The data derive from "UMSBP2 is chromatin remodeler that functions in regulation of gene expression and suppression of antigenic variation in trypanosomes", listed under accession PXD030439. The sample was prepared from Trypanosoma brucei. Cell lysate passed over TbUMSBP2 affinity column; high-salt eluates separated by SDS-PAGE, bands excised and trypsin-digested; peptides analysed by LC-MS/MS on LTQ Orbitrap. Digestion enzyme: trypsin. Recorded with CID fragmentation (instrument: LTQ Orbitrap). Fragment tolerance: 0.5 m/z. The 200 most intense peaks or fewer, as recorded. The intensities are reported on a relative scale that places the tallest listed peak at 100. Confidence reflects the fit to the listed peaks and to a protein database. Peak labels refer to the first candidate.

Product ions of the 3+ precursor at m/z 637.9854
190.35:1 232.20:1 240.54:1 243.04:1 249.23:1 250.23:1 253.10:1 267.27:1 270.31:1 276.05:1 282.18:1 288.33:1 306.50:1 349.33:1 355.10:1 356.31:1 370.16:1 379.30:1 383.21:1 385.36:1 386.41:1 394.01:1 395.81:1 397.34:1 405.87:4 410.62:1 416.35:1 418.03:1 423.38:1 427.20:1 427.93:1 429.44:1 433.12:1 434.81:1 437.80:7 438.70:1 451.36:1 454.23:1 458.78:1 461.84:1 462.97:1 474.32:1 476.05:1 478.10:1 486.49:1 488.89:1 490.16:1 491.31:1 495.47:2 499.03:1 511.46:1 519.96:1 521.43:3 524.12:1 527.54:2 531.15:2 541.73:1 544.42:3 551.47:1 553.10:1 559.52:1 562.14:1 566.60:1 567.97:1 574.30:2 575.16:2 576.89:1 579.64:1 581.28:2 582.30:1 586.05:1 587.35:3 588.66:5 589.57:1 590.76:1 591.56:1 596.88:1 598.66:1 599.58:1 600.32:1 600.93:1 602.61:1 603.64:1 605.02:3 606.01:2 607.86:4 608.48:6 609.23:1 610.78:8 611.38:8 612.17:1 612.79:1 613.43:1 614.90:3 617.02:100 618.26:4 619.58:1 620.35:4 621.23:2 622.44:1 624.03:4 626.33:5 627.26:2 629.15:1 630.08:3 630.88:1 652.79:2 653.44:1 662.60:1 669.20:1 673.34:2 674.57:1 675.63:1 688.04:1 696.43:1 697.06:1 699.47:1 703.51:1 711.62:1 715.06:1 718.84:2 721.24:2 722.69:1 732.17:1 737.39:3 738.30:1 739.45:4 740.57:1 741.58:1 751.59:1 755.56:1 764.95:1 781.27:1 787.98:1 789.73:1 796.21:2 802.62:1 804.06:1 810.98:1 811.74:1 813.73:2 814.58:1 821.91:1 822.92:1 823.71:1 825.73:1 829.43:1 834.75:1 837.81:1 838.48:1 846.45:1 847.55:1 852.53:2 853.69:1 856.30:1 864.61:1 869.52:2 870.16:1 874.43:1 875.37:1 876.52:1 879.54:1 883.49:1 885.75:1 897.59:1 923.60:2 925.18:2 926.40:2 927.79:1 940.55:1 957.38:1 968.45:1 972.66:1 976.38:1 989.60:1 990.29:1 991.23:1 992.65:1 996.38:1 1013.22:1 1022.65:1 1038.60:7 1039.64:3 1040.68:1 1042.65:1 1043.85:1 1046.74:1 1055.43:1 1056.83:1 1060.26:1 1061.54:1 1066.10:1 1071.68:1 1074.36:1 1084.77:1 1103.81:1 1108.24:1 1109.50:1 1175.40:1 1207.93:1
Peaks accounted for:
521.43 y_4
737.39 y_6 +ES
437.80 y_7²⁺ +H
587.35 y_10²⁺ +IAD
739.45 b_7
852.53 b_8 +I
1038.60 b_10 +AD
652.79 b_12²⁺ +HE
796.21 b_15²⁺ +SAQ
738.30 y_6 13C
740.57 b_7 13C
853.69 b_8 13C
1039.64 b_10 13C
Candidates:
1) LRDSPAVIADHESAQM[Oxidation]R [0.99]
Modified residues: oxidation on M16
Chemical formula: C78H130N26O28S
Monoisotopic mass: 1910.9269 Da
Explained intensity: 12%
Backbone bonds with an ion: 7 of 16
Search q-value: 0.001
Protein match: Heat shock protein, mitochondrial, putative (Tb11.02.0250, Q386P5)
Species: Trypanosoma brucei
Order not fixed by the main ion series: L1-V7, A9-D10, A14-Q15, M16-R17